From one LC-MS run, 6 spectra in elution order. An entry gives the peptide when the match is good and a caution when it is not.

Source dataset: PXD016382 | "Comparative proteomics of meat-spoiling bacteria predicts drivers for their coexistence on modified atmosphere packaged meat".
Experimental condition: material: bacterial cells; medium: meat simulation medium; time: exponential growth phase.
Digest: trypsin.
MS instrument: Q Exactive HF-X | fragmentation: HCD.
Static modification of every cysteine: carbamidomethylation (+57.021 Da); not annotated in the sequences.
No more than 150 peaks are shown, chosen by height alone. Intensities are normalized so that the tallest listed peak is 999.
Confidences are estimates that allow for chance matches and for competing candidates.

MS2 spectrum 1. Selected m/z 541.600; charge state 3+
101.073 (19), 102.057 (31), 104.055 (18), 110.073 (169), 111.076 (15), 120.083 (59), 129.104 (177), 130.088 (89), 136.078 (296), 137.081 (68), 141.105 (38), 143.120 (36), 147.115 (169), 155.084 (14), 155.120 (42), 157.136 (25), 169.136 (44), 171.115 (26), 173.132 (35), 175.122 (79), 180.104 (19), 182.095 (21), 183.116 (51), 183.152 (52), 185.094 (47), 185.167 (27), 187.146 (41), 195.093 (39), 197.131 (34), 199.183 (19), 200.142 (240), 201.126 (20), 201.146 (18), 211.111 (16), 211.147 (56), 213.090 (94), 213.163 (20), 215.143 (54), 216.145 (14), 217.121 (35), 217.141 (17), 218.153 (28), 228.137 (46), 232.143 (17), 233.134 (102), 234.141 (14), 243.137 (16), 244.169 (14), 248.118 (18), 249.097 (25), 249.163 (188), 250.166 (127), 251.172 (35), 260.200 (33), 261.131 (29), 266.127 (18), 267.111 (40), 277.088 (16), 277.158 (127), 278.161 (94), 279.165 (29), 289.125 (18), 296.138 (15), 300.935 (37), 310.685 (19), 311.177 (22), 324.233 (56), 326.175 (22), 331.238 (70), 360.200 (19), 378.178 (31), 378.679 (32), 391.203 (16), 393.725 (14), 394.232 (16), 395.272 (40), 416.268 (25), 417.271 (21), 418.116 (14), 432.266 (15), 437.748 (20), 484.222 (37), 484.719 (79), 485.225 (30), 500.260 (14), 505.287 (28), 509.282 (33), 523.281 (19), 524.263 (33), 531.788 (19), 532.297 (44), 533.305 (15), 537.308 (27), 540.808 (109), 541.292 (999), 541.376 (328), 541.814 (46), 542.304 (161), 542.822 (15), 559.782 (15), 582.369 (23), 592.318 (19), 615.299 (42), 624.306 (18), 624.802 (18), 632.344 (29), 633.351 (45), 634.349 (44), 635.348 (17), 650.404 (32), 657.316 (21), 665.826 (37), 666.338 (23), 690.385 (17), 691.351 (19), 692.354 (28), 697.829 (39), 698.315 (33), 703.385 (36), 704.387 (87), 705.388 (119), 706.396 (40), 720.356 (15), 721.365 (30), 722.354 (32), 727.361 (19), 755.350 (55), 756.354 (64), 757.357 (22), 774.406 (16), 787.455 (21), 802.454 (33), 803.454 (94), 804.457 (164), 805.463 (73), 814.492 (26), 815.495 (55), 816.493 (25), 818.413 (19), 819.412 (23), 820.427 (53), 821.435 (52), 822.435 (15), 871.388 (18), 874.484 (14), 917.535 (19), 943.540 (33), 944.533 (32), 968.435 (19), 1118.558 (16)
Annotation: 147.115 = y1 +K, 260.200 = y2 +L, 537.308 = y4 +NY, 787.455 = y6 +HL, 394.232 = y6^2, 874.484 = y7 +S, 437.748 = y7^2, 1118.558 = y9 +DE, 559.782 = y9^2, 624.306 = y10^2 +E, 697.829 = y11^2 +M(ox), 228.137 = b2 +NI, 129.104 = y1-18, 130.088 = y1-17, 615.299 = y10-18^2, 665.826 = y11-64^2, 211.111 = b2-17, 311.177 = b3-64, 200.142 = a2, 391.203 = internal-LNY, 102.057 = imm E, 104.055 = imm M, 110.073 = imm H, 136.078 = imm Y, 111.076 = imm H M+1, 137.081 = imm Y M+1, 201.146 = a2 M+1, 624.802 = y10^2 M+1
Putative peptide: NIM(ox)EDESHLNYLK picked at isotope +1
Probability correct: 80%

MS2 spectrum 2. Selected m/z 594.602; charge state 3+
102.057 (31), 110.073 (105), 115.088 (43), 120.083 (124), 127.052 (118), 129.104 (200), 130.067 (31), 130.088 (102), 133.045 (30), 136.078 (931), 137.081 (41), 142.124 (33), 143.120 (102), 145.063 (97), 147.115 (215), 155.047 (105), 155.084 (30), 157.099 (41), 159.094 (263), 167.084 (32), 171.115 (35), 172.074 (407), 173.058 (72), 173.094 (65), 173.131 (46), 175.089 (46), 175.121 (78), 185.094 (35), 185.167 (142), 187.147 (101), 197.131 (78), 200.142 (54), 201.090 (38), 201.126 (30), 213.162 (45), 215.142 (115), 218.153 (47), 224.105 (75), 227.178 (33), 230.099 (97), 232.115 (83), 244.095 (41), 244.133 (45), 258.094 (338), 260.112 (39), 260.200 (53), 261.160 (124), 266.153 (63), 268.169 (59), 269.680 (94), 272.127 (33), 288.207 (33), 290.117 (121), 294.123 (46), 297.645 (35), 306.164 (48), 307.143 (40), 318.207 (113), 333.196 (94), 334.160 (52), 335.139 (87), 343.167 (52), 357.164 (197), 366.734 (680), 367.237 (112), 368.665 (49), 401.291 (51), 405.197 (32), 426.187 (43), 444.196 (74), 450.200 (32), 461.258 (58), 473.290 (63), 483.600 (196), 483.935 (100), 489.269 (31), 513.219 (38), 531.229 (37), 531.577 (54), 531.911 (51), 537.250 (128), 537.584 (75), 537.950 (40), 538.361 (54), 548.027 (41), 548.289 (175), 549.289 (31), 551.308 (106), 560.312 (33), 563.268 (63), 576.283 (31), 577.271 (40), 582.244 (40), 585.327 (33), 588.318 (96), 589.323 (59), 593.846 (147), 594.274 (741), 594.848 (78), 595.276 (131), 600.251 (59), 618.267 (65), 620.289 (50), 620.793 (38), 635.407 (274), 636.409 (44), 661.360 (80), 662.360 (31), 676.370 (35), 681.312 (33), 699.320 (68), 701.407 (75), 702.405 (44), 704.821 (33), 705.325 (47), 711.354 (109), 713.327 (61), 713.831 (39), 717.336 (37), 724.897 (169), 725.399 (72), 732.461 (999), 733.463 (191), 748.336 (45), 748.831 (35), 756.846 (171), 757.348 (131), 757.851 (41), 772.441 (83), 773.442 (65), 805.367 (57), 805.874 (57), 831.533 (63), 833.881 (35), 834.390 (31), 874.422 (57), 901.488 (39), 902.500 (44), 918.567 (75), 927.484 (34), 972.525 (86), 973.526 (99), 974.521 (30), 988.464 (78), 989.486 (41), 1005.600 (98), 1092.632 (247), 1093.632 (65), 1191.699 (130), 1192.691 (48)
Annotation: 147.115 = y1 +K, 333.196 = y2 +W, 461.258 = y4 +GA, 548.289 = y5 +S, 711.354 = y6 +Y, 874.422 = y7 +Y, 988.464 = y8 +N, 563.268 = y9^2 +H, 620.289 = y10^2 +N, 713.327 = y11^2 +W, 756.846 = y12^2 +S, 805.367 = y13^2 +P, 537.250 = y13^3, 833.881 = y14^2 +G, 173.058 = b2 +N(deam)G, 129.104 = y1-18, 130.088 = y1-17, 704.821 = y11-17^2, 748.336 = y12-17^2, 155.047 = b2-18, 145.063 = a2, 110.073 = imm H, 136.078 = imm Y, 159.094 = imm W, 137.081 = imm Y M+1, 537.584 = y13^3 M+1, 549.289 = y5 M+1, 620.793 = y10^2 M+1, 705.325 = y11-17^2 M+1, 713.831 = y11^2 M+1, 757.348 = y12^2 M+1, 757.851 = y12^2 M+2, 805.874 = y13^2 M+1, 834.390 = y14^2 M+1
Putative peptide: N(deam)GPSWNHNYYSGAWK
Probability correct: 85%

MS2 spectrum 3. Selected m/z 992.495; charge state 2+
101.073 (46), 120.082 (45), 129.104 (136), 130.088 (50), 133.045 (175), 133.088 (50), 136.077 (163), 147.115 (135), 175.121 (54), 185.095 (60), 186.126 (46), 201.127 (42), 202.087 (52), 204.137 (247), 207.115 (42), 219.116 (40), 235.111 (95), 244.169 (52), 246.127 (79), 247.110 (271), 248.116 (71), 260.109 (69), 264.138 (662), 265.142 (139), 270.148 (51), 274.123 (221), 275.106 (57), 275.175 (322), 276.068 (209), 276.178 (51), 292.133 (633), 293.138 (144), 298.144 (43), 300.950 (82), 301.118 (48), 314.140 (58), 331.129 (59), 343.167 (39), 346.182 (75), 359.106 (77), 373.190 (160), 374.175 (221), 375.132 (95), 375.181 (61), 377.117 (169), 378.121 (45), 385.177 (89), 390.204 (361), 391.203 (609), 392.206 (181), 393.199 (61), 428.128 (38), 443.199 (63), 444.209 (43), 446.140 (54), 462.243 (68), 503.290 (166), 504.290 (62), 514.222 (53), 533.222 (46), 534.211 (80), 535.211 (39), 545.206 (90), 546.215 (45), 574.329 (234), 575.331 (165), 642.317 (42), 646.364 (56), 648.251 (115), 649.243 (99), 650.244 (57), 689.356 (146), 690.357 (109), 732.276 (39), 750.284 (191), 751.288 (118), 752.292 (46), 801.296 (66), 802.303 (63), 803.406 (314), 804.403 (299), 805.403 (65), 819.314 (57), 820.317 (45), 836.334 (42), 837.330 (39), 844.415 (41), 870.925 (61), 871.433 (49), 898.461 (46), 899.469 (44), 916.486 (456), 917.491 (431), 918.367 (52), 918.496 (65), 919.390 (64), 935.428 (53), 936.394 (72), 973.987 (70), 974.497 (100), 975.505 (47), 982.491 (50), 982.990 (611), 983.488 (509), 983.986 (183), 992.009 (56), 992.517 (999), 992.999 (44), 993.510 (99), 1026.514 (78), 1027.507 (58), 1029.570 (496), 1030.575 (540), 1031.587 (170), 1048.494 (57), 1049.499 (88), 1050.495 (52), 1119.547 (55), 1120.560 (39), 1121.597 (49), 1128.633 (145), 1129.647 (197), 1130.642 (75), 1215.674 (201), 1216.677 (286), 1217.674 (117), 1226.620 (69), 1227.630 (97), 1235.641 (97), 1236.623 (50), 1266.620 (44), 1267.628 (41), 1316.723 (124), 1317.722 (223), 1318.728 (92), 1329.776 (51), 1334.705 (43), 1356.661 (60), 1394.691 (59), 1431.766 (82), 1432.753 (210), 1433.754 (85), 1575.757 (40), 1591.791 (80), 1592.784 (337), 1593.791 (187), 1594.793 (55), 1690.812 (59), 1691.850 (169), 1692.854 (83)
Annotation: 147.115 = y1 +K, 204.137 = y2 +G, 275.175 = y3 +A, 390.204 = y4 +D, 503.290 = y5 +L, 574.329 = y6 +A, 689.356 = y7 +D, 803.406 = y8 +N, 916.486 = y9 +L, 1029.570 = y10 +I, 1128.633 = y11 +V, 1215.674 = y12 +S, 1316.723 = y13 +T, 1591.791 = y15 +CD, 292.133 = b2 +QY, 391.203 = b3 +V, 1592.784 = b14, 129.104 = y1-18, 130.088 = y1-17, 186.126 = y2-18, 274.123 = b2-18, 275.106 = b2-17, 373.190 = b3-18, 374.175 = b3-17, 533.222 = b4-18, 534.211 = b4-17, 648.251 = b5-18, 649.243 = b5-17, 750.284 = b6-17, 836.334 = b7-18, 936.394 = b8-17, 1048.494 = b9-18, 1575.757 = b14-17, 101.073 = a1, 264.138 = a2, 982.491 = p-18^2, 260.109 = internal-VC, 276.068 = internal-CD, 301.118 = internal-NDA, 343.167 = internal-LND, 359.106 = internal-CDT-18, 377.117 = internal-CDT, 133.045 = imm C(cam), 136.077 = imm Y, 265.142 = a2 M+1, 276.178 = y3 M+1, 293.138 = b2 M+1, 375.181 = b3-17 M+1, 378.121 = internal-CDT M+1, 392.206 = b3 M+1, 504.290 = y5 M+1, 535.211 = b4-17 M+1, 575.331 = y6 M+1, 650.244 = b5-17 M+1, 690.357 = y7 M+1, 751.288 = b6-17 M+1, 752.292 = b6-17 M+2, 804.403 = y8 M+1, 805.403 = y8 M+2, 837.330 = b7-18 M+1, 917.491 = y9 M+1, 918.496 = y9 M+2, 982.990 = p-18^2 M+1, 983.488 = p-18^2 M+2, 983.986 = p-18^2 M+3, 1030.575 = y10 M+1, 1031.587 = y10 M+2, 1049.499 = b9-18 M+1, 1050.495 = b9-18 M+2, 1129.647 = y11 M+1, 1130.642 = y11 M+2, 1216.677 = y12 M+1, 1217.674 = y12 M+2, 1317.722 = y13 M+1, 1318.728 = y13 M+2, 1593.791 = b14 M+1, 1594.793 = b14 M+2
Putative peptide: QYVCDTSVILNDALDAGK picked at isotope +2
Probability correct: 99%

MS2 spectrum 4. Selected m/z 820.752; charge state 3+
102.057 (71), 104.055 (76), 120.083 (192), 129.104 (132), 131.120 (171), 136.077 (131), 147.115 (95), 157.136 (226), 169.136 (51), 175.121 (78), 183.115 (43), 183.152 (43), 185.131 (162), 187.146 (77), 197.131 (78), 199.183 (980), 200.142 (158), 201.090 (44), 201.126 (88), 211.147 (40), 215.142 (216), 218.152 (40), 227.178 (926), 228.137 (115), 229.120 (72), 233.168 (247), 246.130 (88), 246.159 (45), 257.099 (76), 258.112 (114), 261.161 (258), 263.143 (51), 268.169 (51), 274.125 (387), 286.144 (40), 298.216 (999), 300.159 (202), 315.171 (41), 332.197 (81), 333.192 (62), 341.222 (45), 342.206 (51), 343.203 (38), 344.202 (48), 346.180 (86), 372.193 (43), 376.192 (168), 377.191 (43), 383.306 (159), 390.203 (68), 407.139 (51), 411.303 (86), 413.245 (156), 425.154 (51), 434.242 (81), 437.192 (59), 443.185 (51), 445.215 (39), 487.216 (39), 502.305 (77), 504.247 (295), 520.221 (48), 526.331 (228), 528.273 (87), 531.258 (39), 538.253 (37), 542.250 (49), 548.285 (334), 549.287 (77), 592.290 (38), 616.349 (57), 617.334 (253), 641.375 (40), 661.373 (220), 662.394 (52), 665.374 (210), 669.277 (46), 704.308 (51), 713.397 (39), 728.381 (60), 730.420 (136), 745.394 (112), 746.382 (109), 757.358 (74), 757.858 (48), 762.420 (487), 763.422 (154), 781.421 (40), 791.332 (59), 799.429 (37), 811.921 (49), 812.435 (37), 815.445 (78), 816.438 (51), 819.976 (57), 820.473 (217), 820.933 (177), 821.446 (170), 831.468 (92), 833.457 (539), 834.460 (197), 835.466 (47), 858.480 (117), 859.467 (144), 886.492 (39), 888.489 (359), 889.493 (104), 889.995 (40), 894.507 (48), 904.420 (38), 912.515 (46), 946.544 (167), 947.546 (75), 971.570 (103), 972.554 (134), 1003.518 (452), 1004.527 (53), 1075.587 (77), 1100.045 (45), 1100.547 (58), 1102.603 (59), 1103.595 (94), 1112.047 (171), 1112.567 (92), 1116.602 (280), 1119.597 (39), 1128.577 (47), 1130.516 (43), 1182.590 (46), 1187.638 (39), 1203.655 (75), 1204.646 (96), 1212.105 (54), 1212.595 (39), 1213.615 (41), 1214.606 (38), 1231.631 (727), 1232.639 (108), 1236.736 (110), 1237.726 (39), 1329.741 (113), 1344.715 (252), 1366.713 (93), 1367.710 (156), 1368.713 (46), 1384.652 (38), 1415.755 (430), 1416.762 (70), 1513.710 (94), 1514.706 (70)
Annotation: 175.121 = y1 +R, 333.192 = y3 +GT, 434.242 = y4 +T, 548.285 = y5 +N, 661.373 = y6 +L, 762.420 = y7 +T, 833.457 = y8 +A, 946.544 = y9 +I, 1075.587 = y10 +E, 1100.045 = y20^2, 261.161 = b2 +IF, 376.192 = b3 +D, 1182.590 = b10, 1384.652 = b12 +MA, 1513.710 = b13 +E, 757.358 = b13^2, 531.258 = y5-17, 745.394 = y7-17, 815.445 = y8-18, 816.438 = y8-17, 592.290 = b5-18, 233.168 = a2, 445.215 = internal-MAEI, 102.057 = imm E, 104.055 = imm M, 120.083 = imm F, 549.287 = y5 M+1, 757.858 = b13^2 M+1, 763.422 = y7 M+1, 834.460 = y8 M+1, 835.466 = y8 M+2, 947.546 = y9 M+1, 1100.547 = y20^2 M+1, 1514.706 = b13 M+1
Putative peptide: IFDFSLSKEDMAEIATLNTGTR picked at isotope +1
Probability correct: 99%

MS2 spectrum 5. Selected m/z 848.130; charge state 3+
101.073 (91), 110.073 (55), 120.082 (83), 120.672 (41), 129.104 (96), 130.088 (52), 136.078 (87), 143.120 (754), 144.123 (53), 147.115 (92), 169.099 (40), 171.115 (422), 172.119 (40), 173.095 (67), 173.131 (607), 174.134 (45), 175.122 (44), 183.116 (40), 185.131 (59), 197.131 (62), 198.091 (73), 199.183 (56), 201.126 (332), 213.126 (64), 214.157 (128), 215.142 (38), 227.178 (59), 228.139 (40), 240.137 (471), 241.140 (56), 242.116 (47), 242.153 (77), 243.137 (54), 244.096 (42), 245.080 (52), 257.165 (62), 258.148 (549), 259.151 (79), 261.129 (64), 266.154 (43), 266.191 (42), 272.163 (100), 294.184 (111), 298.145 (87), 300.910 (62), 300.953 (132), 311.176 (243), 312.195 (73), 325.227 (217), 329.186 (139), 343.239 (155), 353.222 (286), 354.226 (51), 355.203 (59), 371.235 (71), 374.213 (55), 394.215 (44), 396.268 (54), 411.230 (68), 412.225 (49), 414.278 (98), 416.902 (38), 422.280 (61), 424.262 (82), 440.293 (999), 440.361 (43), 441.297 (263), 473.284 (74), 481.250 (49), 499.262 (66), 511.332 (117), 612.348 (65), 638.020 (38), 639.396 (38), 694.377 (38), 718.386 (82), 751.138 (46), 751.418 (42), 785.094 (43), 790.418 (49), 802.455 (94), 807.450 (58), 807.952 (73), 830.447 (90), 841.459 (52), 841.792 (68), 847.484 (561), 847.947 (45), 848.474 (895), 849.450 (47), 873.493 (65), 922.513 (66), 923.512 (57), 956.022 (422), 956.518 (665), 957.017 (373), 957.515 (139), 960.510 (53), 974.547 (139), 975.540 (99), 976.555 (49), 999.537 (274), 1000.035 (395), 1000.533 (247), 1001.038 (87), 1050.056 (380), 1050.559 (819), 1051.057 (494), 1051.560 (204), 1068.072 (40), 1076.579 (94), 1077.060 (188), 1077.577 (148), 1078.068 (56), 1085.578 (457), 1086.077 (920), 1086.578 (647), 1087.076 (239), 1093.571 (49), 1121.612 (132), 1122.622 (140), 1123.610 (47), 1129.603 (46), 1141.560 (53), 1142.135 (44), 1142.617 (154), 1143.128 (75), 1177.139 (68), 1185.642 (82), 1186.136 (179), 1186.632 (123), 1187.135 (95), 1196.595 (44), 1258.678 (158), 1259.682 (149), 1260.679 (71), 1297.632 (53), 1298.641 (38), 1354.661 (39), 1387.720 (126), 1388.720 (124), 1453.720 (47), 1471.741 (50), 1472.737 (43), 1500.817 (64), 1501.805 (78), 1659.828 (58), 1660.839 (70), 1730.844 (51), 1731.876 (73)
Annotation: 147.115 = y1 +K, 343.239 = y3 +PV, 440.293 = y4 +P, 511.332 = y5 +A, 639.396 = y6 +Q, 802.455 = y7 +Y, 873.493 = y8 +A, 974.547 = y9 +T, 1121.612 = y10 +F, 1258.678 = y11 +H, 1387.720 = y12 +E, 1500.817 = y13 +L, 807.450 = y14^2 +L, 956.022 = y17^2 +PAE, 999.537 = y18^2 +S, 1050.056 = y19^2 +T, 1085.578 = y20^2 +A, 1142.135 = y21^2 +I, 1185.642 = y22^2 +S, 171.115 = b2 +GI, 258.148 = b3 +S, 371.235 = b4 +I, 129.104 = y1-18, 130.088 = y1-17, 325.227 = y3-18, 422.280 = y4-18, 1076.579 = y20-18^2, 1077.060 = y20-17^2, 1177.139 = y22-17^2, 240.137 = b3-18, 353.222 = b4-18, 424.262 = b5-18, 612.348 = b7-18, 143.120 = a2, 841.459 = p-18^3, 169.099 = internal-PA, 173.095 = internal-AT, 173.131 = internal-IS-28, 183.116 = internal-IS-18, 185.131 = internal-IA, 197.131 = internal-PV, 199.183 = internal-LL-28, 201.126 = internal-IS, 215.142 = internal-EL-28, 227.178 = internal-LL, 243.137 = internal-EL, 266.154 = internal-APP, 272.163 = internal-SIA, 294.184 = internal-PPV, 298.145 = internal-PAE, 394.215 = internal-QAPP, 411.230 = internal-PAEL, 101.073 = imm Q, 110.073 = imm H, 120.082 = imm F, 136.078 = imm Y, 144.123 = a2 M+1, 172.119 = b2 M+1, 174.134 = internal-IS-28 M+1, 241.140 = b3-18 M+1, 259.151 = b3 M+1, 354.226 = b4-18 M+1, 441.297 = y4 M+1, 807.952 = y14^2 M+1, 841.792 = p-18^3 M+1, 956.518 = y17^2 M+1, 957.017 = y17^2 M+2, 957.515 = y17^2 M+3, 1000.035 = y18^2 M+1, 1000.533 = y18^2 M+2, 1001.038 = y18^2 M+3, 1050.559 = y19^2 M+1, 1051.057 = y19^2 M+2, 1051.560 = y19^2 M+3, 1086.077 = y20^2 M+1, 1086.578 = y20^2 M+2, 1087.076 = y20^2 M+3, 1122.622 = y10 M+1, 1186.136 = y22^2 M+1, 1186.632 = y22^2 M+2, 1187.135 = y22^2 M+3, 1259.682 = y11 M+1, 1260.679 = y11 M+2, 1388.720 = y12 M+1
Putative peptide: GISIATSPAELLEHFTAYQAPPVK picked at isotope +2
Probability correct: 99%

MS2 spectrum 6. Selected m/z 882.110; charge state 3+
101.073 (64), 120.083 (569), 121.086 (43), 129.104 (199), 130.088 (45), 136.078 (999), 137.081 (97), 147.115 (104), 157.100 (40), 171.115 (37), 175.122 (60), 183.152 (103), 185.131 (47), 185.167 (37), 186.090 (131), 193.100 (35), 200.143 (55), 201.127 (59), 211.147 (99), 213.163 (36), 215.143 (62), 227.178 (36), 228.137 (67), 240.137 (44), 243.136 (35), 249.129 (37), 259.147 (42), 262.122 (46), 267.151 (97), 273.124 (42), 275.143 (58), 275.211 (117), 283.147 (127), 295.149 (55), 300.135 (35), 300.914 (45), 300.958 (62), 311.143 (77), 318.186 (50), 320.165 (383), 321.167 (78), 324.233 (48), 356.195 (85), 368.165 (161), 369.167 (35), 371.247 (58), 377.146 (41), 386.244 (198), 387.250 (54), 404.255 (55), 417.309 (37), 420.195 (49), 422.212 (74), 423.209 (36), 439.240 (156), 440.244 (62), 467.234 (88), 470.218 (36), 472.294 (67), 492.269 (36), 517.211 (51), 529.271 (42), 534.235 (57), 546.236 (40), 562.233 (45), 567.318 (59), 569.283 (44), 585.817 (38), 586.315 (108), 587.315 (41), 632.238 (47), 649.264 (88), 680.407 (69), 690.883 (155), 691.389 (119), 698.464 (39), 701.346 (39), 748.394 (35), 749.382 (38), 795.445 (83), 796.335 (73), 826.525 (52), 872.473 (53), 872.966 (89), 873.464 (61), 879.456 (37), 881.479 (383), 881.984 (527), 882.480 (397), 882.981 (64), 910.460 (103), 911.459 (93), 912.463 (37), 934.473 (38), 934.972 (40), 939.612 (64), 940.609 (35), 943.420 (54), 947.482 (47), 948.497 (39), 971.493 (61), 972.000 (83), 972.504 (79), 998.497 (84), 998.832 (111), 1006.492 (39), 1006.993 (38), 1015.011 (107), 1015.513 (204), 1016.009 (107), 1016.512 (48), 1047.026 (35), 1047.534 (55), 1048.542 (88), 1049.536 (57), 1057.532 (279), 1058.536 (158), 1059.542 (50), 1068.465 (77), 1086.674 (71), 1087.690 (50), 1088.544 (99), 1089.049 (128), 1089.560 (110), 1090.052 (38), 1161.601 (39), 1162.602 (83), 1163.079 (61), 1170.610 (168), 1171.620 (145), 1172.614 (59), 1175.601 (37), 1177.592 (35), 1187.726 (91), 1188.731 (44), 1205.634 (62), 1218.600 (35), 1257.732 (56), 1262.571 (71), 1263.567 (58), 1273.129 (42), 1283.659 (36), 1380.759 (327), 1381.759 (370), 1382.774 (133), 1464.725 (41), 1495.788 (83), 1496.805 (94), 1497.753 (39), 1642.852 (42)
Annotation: 147.115 = y1 +K, 275.211 = y2 +K, 404.255 = y3 +E, 567.318 = y4 +Y, 680.407 = y5 +L, 910.460 = y7 +DD, 1057.532 = y8 +F, 529.271 = y8^2, 1170.610 = y9 +L, 585.817 = y9^2, 1380.759 = y11 +PL, 690.883 = y11^2, 1495.788 = y12 +D, 748.394 = y12^2, 1642.852 = y13 +F, 971.493 = y16^2 +GQN, 1015.011 = y17^2 +S, 1088.544 = y18^2 +F, 157.100 = b2 +VG, 320.165 = b3 +Y, 467.234 = b4 +F, 701.346 = b6 +FS, 1262.571 = b11, 130.088 = y1-17, 386.244 = y3-18, 934.473 = y15-17^2, 1006.492 = y17-17^2, 129.104 = a2, 439.240 = a4, 183.152 = internal-PL-28, 186.090 = internal-GQ, 211.147 = internal-PL, 227.178 = internal-LL, 262.122 = internal-NF, 267.151 = internal-FF-28, 273.124 = internal-SGQ, 283.147 = internal-YF-28, 295.149 = internal-FF, 300.135 = internal-GQN, 311.143 = internal-YF, 324.233 = internal-PLL, 368.165 = internal-GYF, 420.195 = internal-FSGQ, 101.073 = imm Q, 120.083 = imm F, 136.078 = imm Y, 121.086 = imm F M+1, 137.081 = imm Y M+1, 321.167 = b3 M+1, 369.167 = internal-GYF M+1, 387.250 = y3-18 M+1, 440.244 = a4 M+1, 586.315 = y9^2 M+1, 691.389 = y11^2 M+1, 911.459 = y7 M+1, 912.463 = y7 M+2, 934.972 = y15-17^2 M+1, 972.000 = y16^2 M+1, 972.504 = y16^2 M+2, 1006.993 = y17-17^2 M+1, 1015.513 = y17^2 M+1, 1016.009 = y17^2 M+2, 1016.512 = y17^2 M+3, 1058.536 = y8 M+1, 1059.542 = y8 M+2, 1089.049 = y18^2 M+1, 1089.560 = y18^2 M+2, 1090.052 = y18^2 M+3, 1171.620 = y9 M+1, 1172.614 = y9 M+2, 1263.567 = b11 M+1, 1381.759 = y11 M+1, 1382.774 = y11 M+2, 1496.805 = y12 M+1
Putative peptide: VGYFFSGQNFDPLLFDDLYEKK picked at isotope +2
Probability correct: 98%